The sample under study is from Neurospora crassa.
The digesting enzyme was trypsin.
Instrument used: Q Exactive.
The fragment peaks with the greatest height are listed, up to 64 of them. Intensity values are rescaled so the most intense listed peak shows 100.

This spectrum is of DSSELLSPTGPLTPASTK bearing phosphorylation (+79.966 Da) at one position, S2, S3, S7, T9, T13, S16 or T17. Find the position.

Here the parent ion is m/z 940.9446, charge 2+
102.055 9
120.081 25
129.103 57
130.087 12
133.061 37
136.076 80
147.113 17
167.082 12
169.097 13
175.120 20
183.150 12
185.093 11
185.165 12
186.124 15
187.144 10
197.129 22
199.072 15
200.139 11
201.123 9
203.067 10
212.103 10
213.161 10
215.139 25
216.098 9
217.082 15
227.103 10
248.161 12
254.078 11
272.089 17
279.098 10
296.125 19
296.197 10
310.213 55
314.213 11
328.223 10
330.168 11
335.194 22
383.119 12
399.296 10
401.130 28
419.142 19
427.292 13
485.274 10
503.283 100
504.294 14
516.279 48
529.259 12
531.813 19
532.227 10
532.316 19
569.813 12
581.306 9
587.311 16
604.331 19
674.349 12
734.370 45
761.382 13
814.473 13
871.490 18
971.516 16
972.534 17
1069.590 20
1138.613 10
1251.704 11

Putting the modification on S7 matches y(10) at 972.534 and y(11) at 1069.590; putting it on T9 does not. When tested against b(4) at 419.142 and b(5) at 532.227, the placement at S7 holds and the placement at S3 does not. The signal assigned to b(2) at 203.067, b(4) at 419.142 and b(5) at 532.227 is compatible with S7 and not with S2. DSSELLS[Phospho]PTGPLTPASTK, with S7 as the site.

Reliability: firm
Peak assignments: 147.113 y(1); 248.161 y(2); 335.194 y(3); 503.283 y(5); 604.331 y(6); 814.473 y(8); 871.490 y(9); 972.534 y(10); 1069.590 y(11); 203.067 b(2); 419.142 b(4); 532.227 b(5); 129.103 y(1)-18; 130.087 y(1)-17; 485.274 y(5)-18; 1138.613 y(12)-98; 569.813 y(12)-98^2+; 1251.704 y(13)-98; 272.089 b(3)-18; 401.130 b(4)-18; 330.168 internal-SEL; 102.055 immonium E